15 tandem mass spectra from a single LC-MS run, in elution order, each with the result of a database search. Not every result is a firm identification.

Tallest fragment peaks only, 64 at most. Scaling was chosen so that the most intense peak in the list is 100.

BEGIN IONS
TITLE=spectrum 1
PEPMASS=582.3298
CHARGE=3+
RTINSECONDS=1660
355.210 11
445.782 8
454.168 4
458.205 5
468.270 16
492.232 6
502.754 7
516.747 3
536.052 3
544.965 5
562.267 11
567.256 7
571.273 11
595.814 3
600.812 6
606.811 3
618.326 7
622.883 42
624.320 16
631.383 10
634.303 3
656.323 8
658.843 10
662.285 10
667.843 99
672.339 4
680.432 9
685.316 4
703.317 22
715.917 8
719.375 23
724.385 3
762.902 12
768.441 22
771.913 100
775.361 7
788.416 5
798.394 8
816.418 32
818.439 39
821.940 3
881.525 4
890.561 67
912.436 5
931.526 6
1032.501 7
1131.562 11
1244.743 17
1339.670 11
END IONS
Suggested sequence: LSNGEPEKPLVIHVGR, 90%
Precursor error: +2.5 ppm
Measured neutral mass: 1743.968 Da
Annotated peaks: 445.782 (y8(2+)), 468.270 (y4), 622.883 (y11(2+)), 680.432 (y6), 715.917 (y13(2+)), 890.561 (y8), 1244.743 (y11)

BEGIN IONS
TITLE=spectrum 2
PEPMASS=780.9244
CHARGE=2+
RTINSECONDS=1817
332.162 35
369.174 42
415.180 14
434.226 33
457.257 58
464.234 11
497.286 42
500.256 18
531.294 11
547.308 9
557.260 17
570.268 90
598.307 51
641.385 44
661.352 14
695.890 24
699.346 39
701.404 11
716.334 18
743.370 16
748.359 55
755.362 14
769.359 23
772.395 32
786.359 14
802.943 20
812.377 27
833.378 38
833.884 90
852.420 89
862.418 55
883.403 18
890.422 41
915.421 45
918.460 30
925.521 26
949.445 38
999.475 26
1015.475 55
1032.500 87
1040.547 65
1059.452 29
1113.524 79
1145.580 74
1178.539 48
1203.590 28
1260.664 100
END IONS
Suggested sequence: none found
Measured neutral mass: 1559.834 Da

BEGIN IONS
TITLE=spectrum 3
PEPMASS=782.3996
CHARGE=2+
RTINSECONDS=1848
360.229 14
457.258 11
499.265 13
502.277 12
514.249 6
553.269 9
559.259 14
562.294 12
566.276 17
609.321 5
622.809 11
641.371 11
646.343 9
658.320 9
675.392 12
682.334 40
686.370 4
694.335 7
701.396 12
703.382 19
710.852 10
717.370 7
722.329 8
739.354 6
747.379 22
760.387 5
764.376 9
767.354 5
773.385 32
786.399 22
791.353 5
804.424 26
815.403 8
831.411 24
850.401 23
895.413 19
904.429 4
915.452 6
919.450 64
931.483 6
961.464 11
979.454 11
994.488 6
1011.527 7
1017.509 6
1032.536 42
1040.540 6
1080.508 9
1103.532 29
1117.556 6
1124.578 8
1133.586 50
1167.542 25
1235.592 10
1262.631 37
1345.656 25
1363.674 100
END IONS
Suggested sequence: TVTETIDEISDGRK, 99%
Precursor error: +3.7 ppm
Measured neutral mass: 1562.785 Da
Annotated peaks: 360.229 (y3), 457.258 (y4-H2O), 514.249 (b5-H2O), 562.294 (y5), 622.809 (y11-H2O(2+)), 675.392 (y6), 682.334 (y12(2+)), 760.387 (b7), 773.385 (prec-H2O(2+)), 786.399 (y7-H2O), 804.424 (y7), 919.450 (y8), 1032.536 (y9), 1133.586 (y10), 1262.631 (y11), 1345.656 (y12-H2O), 1363.674 (y12)

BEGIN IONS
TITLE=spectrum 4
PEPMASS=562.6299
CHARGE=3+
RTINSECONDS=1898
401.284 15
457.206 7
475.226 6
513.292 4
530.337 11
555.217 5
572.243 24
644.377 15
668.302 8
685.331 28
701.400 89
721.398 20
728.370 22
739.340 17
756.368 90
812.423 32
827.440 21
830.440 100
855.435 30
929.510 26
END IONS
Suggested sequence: NEGRDLAVEGNEIIR via the M+1 peak, 90%
Measured neutral mass: 1684.868 Da (M+1 peak)
Annotated peaks: 401.284 (y3), 530.337 (y4), 555.217 (b5-NH3), 572.243 (b5), 644.377 (y5), 668.302 (b6-NH3), 685.331 (b6), 701.400 (y6), 721.398 (y13(2+)), 728.370 (a7), 739.340 (b7-NH3), 756.368 (b7), 812.423 (y7-H2O), 827.440 (a8), 830.440 (y7), 855.435 (b8), 929.510 (y8)

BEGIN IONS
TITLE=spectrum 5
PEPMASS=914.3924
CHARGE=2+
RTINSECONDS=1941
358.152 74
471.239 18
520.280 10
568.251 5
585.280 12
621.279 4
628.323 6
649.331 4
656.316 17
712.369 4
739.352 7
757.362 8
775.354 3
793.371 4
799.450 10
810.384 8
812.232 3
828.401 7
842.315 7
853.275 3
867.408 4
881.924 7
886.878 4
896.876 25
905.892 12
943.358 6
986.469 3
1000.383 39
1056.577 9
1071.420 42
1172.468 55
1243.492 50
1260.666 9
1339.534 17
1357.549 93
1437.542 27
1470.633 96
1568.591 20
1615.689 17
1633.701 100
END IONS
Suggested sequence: no reliable match
Measured neutral mass: 1826.770 Da

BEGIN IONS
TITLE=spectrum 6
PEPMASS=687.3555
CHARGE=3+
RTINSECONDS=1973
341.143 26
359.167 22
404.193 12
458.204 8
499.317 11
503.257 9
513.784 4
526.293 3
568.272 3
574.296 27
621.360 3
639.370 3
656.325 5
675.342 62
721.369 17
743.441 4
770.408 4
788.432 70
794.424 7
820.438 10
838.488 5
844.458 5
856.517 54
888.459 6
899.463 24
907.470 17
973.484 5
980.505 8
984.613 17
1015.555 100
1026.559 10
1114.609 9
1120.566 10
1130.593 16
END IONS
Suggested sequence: no reliable match
Measured neutral mass: 2059.045 Da

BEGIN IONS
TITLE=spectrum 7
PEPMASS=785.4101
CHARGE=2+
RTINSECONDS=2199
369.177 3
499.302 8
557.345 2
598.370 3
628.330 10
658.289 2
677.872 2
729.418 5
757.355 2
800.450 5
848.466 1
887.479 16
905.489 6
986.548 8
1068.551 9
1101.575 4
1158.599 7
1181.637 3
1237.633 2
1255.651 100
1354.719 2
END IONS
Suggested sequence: NTVPGDVSAMVPGGIR, 99%
Precursor error: +4.8 ppm
Measured neutral mass: 1568.806 Da
Annotated peaks: 369.177 (int(VPGD)), 499.302 (y5), 598.370 (y6), 628.330 (y13(2+)), 729.418 (y7), 800.450 (y8), 887.479 (y9), 986.548 (y10), 1101.575 (y11), 1158.599 (y12), 1237.633 (y13-H2O), 1255.651 (y13), 1354.719 (y14)
Probable co-eluting peptide: AGEMLYGYQPLATR (2+, m/z 785.39): 557.345 (y5), 848.466 (y7), 905.489 (y8), 1068.551 (y9), 1181.637 (y10)

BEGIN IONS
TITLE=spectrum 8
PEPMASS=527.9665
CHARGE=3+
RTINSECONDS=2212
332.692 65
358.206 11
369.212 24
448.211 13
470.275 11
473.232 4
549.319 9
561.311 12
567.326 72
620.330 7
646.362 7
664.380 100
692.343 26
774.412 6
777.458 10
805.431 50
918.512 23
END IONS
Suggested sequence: GKFDPFLLPPTPPR, 90%
Precursor error: +3.9 ppm
Measured neutral mass: 1580.878 Da
Annotated peaks: 332.692 (y6(2+)), 448.211 (b4), 470.275 (y4), 549.319 (y5-H2O), 567.326 (y5), 646.362 (y6-H2O), 664.380 (y6), 692.343 (b6), 777.458 (y7), 805.431 (b7), 918.512 (b8)

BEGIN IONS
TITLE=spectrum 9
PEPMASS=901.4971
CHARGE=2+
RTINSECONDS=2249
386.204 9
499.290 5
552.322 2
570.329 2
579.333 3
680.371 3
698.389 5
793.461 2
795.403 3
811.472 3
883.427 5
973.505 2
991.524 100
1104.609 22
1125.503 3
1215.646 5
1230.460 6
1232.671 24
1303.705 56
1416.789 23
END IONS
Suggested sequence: ATGRIAQIPVSEAYLGR, 90%
Precursor error: -2.8 ppm
Measured neutral mass: 1800.980 Da
Annotated peaks: 552.322 (b6-H2O), 570.329 (b6), 579.333 (y5), 698.389 (b7), 793.461 (b8-H2O), 795.403 (y7), 811.472 (b8), 973.505 (y9-H2O), 991.524 (y9), 1104.609 (y10), 1215.646 (y11-NH3), 1232.671 (y11), 1303.705 (y12), 1416.789 (y13)

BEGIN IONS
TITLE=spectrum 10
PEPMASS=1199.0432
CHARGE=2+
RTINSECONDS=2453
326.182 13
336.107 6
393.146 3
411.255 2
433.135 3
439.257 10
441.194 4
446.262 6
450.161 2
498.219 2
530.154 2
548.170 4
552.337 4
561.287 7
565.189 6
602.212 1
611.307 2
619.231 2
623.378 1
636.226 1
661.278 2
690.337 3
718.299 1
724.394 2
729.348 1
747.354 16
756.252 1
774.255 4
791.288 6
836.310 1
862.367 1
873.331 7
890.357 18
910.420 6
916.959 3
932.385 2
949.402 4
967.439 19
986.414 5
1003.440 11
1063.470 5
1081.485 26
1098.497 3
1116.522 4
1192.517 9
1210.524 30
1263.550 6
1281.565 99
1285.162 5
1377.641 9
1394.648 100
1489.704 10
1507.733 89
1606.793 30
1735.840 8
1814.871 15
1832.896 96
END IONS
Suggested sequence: DNYGDPEVIIAENGYGEDLGEK, 99%
Precursor error: +2.6 ppm
Measured neutral mass: 2396.072 Da
Annotated peaks: 393.146 (b3), 433.135 (b4-NH3), 439.257 (int(PEVI)), 446.262 (y4), 450.161 (b4), 548.170 (b5-NH3), 552.337 (int(PEVII)), 561.287 (y5), 565.189 (b5), 623.378 (int(PEVIIA)), 690.337 (y6), 729.348 (y7-H2O), 747.354 (y7), 774.255 (b7-NH3), 791.288 (b7), 873.331 (b8-NH3), 890.357 (b8), 910.420 (y8), 916.959 (y17(2+)), 967.439 (y9), 986.414 (b9-NH3), 1003.440 (b9), 1063.470 (y10-H2O), 1081.485 (y10), 1116.522 (b10), 1192.517 (y11-H2O), 1210.524 (y11), 1263.550 (y12-H2O), 1281.565 (y12), 1394.648 (y13), 1489.704 (y14-H2O), 1507.733 (y14), 1606.793 (y15), 1735.840 (y16), 1814.871 (y17-H2O), 1832.896 (y17)

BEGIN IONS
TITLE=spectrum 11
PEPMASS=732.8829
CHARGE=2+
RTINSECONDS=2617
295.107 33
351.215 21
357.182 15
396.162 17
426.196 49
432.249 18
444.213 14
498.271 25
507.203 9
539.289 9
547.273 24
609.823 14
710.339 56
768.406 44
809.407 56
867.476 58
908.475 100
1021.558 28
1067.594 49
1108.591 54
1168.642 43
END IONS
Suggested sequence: DLQSIVVYDLDGK, 99%
Precursor error: +0.3 ppm
Measured neutral mass: 1463.751 Da
Annotated peaks: 357.182 (b3), 426.196 (b4-H2O), 432.249 (y4), 444.213 (b4), 539.289 (b5-H2O), 547.273 (y5), 609.823 (y11-H2O(2+)), 710.339 (y6), 809.407 (y7), 908.475 (y8), 1021.558 (y9), 1108.591 (y10)

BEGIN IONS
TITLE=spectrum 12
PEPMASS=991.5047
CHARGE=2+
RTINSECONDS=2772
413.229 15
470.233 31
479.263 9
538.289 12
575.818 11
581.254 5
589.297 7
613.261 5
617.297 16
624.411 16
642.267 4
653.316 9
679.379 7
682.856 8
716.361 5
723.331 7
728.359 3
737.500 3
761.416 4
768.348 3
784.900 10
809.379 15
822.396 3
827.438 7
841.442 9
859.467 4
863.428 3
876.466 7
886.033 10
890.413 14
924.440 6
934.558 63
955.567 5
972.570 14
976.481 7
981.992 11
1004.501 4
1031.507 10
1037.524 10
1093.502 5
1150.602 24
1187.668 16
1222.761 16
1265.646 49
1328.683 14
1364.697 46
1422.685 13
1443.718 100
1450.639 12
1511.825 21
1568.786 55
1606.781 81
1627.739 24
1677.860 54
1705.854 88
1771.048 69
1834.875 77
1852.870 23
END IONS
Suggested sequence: none found
Measured neutral mass: 1980.995 Da

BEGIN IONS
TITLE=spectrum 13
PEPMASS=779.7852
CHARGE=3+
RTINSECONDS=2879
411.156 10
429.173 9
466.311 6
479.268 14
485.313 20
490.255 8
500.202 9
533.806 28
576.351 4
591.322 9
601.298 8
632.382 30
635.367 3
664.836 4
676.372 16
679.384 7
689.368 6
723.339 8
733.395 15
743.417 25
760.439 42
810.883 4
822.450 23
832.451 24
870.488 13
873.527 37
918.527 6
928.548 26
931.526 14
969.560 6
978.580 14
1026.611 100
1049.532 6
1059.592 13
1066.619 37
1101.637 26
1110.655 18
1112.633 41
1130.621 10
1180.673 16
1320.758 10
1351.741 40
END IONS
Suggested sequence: LGDPVLRPFLQDIIQFGPLAK, 90%
Precursor error: +3.5 ppm
Measured neutral mass: 2336.334 Da
Annotated peaks: 485.313 (y5), 601.298 (int(PFLQD)), 632.382 (y6), 676.372 (b12(2+)), 743.417 (y7-NH3), 760.439 (y7), 873.527 (y8), 928.548 (y16(2+)), 969.560 (y17-NH3(2+)), 1026.611 (y18(2+)), 1101.637 (y10), 1112.633 (y20(2+)), 1351.741 (b12)

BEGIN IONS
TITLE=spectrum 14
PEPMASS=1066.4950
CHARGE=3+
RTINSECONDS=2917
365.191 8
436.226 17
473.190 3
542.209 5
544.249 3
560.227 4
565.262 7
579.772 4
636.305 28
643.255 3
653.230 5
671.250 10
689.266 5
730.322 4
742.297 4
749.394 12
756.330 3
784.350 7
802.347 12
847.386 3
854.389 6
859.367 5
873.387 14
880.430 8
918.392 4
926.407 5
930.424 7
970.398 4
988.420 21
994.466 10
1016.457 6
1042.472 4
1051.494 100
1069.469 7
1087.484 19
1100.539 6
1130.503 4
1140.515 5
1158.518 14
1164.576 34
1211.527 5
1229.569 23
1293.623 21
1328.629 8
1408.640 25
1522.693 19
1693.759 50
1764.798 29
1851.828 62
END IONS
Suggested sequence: EVEDSELADVAAVSAGNNYEVGNMIAEAMAK, 90%
Precursor error: +2.9 ppm
Measured neutral mass: 3196.463 Da
Annotated peaks: 473.190 (b4), 542.209 (b5-H2O), 560.227 (b5), 671.250 (b6-H2O), 689.266 (b6), 784.350 (b7-H2O), 802.347 (b7), 847.386 (y16-H2O(2+)), 873.387 (b8), 970.398 (b9-H2O), 988.420 (b9), 1069.469 (b10-H2O), 1087.484 (b10), 1140.515 (b11-H2O), 1158.518 (b11), 1229.569 (b12), 1328.629 (b13), 1522.693 (y14-H2O), 1693.759 (y16-H2O), 1764.798 (y17-H2O), 1851.828 (y18-H2O)

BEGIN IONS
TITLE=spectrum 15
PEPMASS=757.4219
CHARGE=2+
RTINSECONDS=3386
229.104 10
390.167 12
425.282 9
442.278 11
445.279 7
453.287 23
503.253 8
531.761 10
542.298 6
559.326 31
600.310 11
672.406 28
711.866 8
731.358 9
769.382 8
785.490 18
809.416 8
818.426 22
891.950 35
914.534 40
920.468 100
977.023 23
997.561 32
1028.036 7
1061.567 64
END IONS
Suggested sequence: no confident match
Measured neutral mass: 1512.829 Da

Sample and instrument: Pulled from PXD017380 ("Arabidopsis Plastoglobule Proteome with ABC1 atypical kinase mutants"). Source species: Arabidopsis thaliana. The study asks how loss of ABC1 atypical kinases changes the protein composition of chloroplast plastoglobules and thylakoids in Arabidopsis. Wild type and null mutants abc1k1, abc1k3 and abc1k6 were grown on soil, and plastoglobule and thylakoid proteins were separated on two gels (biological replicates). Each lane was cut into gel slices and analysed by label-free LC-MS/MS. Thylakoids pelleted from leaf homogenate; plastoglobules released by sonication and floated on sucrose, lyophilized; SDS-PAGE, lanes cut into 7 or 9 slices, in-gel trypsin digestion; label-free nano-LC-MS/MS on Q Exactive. Experimental condition: strain: Col-0; time: 2.5 weeks growth; medium: soil, 16 hour photoperiod. Peptides were generated by digestion with trypsin. Spectra were acquired on Q Exactive.